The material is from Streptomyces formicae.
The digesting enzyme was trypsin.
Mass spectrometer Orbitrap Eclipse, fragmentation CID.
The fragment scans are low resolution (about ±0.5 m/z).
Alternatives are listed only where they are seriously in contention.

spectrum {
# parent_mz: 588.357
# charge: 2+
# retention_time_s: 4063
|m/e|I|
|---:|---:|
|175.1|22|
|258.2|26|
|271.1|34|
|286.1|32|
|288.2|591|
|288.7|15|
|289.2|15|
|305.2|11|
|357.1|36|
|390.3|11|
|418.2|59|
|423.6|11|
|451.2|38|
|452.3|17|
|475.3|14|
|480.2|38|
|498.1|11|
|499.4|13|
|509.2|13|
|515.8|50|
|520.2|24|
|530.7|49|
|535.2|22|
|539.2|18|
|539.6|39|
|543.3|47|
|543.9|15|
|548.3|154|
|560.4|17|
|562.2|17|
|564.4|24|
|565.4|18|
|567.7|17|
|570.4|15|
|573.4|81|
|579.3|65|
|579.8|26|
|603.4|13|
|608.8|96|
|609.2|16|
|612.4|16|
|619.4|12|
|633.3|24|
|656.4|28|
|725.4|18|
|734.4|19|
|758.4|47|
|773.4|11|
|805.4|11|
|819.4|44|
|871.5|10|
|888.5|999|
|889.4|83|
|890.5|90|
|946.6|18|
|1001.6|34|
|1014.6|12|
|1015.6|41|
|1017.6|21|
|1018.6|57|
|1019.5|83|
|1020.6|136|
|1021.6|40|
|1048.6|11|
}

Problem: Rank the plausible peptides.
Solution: (+304.21)-LGQGLDLR (confidence 0.99)

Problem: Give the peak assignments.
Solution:
175.1  y1
271.1  y2-NH3
288.2  y2
418.2  b1
573.4  y5
579.3  prec-H2O 2+
758.4  y7
888.5  b6
889.4  b6 iso1
1001.6  b7

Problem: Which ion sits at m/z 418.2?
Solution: m/z 418.2, ion b1, the first residue (L), charge 1+.

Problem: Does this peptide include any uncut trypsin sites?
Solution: There are none.

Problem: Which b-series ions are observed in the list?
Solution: b1, b6 and b7.

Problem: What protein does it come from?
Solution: enoyl-CoA hydratase (KY5_5065, A0A291QF48), residues 221 to 228; number of other genes with the same peptide: 1.